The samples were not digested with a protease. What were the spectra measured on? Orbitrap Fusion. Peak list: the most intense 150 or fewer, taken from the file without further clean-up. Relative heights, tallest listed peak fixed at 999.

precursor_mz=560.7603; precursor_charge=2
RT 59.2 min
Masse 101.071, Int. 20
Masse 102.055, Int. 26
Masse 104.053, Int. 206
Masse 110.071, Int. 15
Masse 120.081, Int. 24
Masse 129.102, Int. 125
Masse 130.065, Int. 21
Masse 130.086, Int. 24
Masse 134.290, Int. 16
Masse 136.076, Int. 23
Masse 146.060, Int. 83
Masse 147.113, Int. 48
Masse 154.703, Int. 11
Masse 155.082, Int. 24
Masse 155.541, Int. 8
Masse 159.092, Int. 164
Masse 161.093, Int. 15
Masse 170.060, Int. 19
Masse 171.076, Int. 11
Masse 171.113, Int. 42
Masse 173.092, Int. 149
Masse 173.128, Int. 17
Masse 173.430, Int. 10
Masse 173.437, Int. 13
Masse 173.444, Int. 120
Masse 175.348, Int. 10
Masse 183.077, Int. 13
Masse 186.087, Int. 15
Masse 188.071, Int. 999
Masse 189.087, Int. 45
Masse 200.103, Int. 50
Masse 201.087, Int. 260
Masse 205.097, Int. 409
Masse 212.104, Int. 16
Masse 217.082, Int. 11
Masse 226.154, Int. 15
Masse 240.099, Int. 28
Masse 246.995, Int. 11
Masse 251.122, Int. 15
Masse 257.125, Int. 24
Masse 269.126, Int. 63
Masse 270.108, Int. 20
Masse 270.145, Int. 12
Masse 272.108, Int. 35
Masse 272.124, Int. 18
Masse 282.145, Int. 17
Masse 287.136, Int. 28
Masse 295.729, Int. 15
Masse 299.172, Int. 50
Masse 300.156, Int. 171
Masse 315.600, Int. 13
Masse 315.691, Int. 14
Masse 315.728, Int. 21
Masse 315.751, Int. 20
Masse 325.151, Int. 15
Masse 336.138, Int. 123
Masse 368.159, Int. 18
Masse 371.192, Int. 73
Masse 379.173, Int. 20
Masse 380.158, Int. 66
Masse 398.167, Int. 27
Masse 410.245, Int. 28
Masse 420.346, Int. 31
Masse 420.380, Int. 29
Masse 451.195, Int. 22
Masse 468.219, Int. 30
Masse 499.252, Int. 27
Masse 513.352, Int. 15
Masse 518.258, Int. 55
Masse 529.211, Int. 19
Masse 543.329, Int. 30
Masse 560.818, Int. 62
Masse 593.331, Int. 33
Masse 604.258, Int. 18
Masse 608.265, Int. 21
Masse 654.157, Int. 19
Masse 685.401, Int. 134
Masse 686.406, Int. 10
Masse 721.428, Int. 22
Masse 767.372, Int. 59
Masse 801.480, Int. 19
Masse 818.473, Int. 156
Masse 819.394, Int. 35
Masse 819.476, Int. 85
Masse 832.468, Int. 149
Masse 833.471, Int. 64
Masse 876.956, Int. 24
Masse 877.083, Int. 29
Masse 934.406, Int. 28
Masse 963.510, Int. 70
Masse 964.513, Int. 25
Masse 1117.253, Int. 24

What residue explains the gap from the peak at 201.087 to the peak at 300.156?
The gap equals 99.069 and corresponds to valine (V), which has a residue mass of 99.068.

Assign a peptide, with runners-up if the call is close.
AEVAQQGTMW (near certain, 99%)

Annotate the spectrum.
101.071: imm Q | 102.055: imm E | 104.053: imm M | 159.092: imm W | 173.092: a2 | 183.077: b2-H2O | 201.087: b2 | 205.097: y1 | 269.126: internal-QGT-H2O | 282.145: b3-H2O | 287.136: internal-QGT | 299.172: internal-VAQ | 300.156: b3 | 336.138: y2 | 371.192: b4 | 499.252: b5 | 604.258: y5-H2O | 767.372: b8-H2O

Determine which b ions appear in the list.
b2, b3, b4 and b5.

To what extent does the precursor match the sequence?
A theoretical m/z of 560.7582 puts the error at +3.7 ppm.